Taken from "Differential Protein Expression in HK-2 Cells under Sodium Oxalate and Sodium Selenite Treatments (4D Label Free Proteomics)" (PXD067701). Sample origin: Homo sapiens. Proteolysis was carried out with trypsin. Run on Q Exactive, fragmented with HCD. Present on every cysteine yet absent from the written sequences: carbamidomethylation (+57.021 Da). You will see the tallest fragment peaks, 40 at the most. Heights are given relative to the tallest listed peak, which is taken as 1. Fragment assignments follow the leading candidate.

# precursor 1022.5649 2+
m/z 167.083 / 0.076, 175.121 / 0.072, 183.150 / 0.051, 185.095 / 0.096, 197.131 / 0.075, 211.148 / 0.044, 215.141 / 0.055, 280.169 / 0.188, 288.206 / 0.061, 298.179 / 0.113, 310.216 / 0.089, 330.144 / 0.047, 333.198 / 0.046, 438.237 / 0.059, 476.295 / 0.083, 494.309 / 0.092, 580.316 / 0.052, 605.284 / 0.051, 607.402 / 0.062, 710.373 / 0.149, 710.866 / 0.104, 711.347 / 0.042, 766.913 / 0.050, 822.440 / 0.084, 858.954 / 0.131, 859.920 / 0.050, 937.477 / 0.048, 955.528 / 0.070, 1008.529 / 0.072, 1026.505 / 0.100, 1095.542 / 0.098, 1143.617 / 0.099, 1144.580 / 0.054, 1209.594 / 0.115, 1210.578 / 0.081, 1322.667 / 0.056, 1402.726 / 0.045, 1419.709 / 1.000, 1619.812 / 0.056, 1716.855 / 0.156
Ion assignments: 175.121 [y1 +R], 288.206 [y2 +L], 580.316 [y4 +YE], 822.440 [y6 +EI], 937.477 [y7 +D], 1008.529 [y8 +A], 1095.542 [y9 +S], 1209.594 [y10 +N], 605.284 [y10++], 1322.667 [y11 +L], 1419.709 [y12 +P], 710.373 [y12++], 766.913 [y13++ +L], 1619.812 [y14 +S], 1716.855 [y15 +P], 858.954 [y15++], 215.141 [b2 +LT], 1402.726 [y12-NH3], 197.131 [b2-H2O], 310.216 [b3-H2O], 494.309 [b5-H2O], 167.083 [int. PS-H2O], 183.150 [int. LP-CO], 185.095 [int. PS], 211.148 [int. LP], 280.169 [int. LPS-H2O], 298.179 [int. LPS]
Candidates, best first:
- LTLPSLPLNSADEIYELR (99%)
Chemical formula: C92H150N22O30; Monoisotopic mass: 2043.0888 Da; Precursor error: +12.9 ppm; Intensity explained: 78%; Bonds covered: 14 of 17; From protein: CD109 antigen (CD109, Q6YHK3); Residues: 88-105; Protein's organism: Homo sapiens